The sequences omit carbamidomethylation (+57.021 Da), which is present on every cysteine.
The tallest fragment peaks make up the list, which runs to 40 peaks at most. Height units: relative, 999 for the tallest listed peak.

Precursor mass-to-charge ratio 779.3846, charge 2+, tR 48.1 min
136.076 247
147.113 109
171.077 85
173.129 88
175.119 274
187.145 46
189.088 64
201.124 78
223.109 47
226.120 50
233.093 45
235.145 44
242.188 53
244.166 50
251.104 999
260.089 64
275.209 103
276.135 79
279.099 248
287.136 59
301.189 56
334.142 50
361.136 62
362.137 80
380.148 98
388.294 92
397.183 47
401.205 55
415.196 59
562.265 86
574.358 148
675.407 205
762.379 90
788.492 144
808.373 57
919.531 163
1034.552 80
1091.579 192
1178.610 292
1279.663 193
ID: DYTSGDMLTGELKK
Match probability: 90%
Molecular formula: C66H108N16O25S
Monoisotopic mass: 1556.7392 Da
Precursor mass error: +9.9 ppm
Cleavages seen: 11 of 13
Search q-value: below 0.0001
Protein match: Tryptophan--tRNA ligase, cytoplasmic (WARS1, A0A6J2B040)
Protein positions: 424-437
Protein's organism: Zalophus californianus
Ions assigned: a2 251.104, y11 1178.610, b2 279.099, immonium Y 136.076, y6 675.407, y12 1279.663, y10 1091.579, y8 919.531, y5 574.358, y7 788.492, y1 147.113, y2 275.209, b3 380.148, y3 388.294, int. TS-H2O 171.077, b3-H2O 362.137, y9 1034.552, int. TS 189.088, int. SGD 260.089, int. TSGD 361.136, int. LTGE 401.205, int. LK 242.188

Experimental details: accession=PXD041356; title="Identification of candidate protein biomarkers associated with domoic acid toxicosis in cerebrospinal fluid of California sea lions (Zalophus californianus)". Material from Zalophus californianus was analysed. The sample: material: cerebrospinal fluid; setting: stranded animals in rehabilitation, collected post-mortem. Proteins were proteolysed with trypsin. Recorded on Orbitrap Fusion Lumos.